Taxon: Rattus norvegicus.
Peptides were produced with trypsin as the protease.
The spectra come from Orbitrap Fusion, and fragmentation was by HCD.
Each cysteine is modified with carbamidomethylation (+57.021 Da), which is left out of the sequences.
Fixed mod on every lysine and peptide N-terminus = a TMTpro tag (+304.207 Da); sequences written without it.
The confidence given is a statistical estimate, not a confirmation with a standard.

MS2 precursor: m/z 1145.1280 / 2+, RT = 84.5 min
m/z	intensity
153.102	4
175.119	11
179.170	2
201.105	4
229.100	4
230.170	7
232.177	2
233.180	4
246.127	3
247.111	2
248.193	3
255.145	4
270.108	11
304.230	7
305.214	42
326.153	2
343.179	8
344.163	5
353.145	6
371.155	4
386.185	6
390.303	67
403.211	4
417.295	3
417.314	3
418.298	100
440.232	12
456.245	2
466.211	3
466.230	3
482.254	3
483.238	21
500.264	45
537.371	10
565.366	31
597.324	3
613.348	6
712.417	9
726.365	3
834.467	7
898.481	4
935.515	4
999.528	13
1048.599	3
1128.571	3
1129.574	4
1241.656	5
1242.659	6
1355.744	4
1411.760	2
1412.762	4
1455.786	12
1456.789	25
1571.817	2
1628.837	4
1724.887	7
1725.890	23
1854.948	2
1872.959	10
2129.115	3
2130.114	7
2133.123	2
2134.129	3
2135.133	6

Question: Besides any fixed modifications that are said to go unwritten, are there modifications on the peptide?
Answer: The answer is no.

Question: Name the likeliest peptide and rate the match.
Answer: IFPGDTILETGEVIPPMR
Confidence in the match: 99%

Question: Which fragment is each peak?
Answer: y_1 at 175.119; int(PM-28) at 201.105; int(PM) at 229.100; int(PGD) at 270.108; tag ion at 305.214; int(PPM) at 326.153; int(PGDT) at 371.155; y_3-17 at 386.185; a_1 at 390.303; y_3 at 403.211; b_1 at 418.298; y_4-18 at 482.254; y_4-17 at 483.238; y_4 at 500.264; a_2 at 537.371; b_2 at 565.366; int(PGDTIL) at 597.324; y_5 at 613.348; y_6 at 712.417; b_5 at 834.467; y_8 at 898.481; b_6 at 935.515; y_9 at 999.528; b_7 at 1048.599; y_10 at 1128.571; y_10 isotope at 1129.574; y_11 at 1241.656; y_11 isotope at 1242.659; y_13 at 1455.786; y_16 at 1724.887